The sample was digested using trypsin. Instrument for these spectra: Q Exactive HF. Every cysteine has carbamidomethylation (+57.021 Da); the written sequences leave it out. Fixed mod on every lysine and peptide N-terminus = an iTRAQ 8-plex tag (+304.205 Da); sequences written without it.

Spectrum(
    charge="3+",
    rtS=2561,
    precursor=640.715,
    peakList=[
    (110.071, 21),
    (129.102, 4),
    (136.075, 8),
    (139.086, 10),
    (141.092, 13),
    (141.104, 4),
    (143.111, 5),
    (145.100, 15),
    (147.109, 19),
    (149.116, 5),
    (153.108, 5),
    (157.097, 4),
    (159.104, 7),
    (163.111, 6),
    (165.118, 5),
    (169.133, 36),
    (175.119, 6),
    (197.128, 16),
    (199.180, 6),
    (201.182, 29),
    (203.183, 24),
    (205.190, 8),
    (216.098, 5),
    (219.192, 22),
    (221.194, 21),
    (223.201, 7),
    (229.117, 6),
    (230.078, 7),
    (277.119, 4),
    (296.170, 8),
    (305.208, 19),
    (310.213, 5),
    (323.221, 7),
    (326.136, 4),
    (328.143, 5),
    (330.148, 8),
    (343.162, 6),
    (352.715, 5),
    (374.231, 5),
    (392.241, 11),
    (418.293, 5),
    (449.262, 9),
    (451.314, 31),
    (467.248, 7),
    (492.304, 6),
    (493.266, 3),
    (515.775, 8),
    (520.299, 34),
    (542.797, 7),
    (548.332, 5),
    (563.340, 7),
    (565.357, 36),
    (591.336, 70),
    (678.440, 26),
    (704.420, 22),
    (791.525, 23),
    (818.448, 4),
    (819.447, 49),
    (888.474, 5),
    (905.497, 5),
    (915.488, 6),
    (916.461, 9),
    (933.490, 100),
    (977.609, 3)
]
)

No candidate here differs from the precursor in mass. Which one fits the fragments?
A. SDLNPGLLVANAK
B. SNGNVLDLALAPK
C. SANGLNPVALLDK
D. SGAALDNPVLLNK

Choice D (SGAALDNPVLLNK). Ion types: b and y; matched: 3 for A, 3 for B, 2 for C and 11 for D.

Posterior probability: 99%
Fragment matches: 933.490 b(7), 591.336 b(4), 819.447 b(6), 565.357 y(2), 169.133 internal PV-CO, 520.299 b(3), 451.314 y(1), 678.440 y(3), 791.525 y(4), 704.420 b(5), 305.208 whole tag, 197.128 internal PV, 392.241 b(1), 916.461 b(7)-NH3, 449.262 b(2), 563.340 a(4), 230.078 internal DN, 229.117 internal LD, 492.304 a(3), 343.162 internal LDN, 548.332 y(2)-NH3, 905.497 a(7), 310.213 internal PVL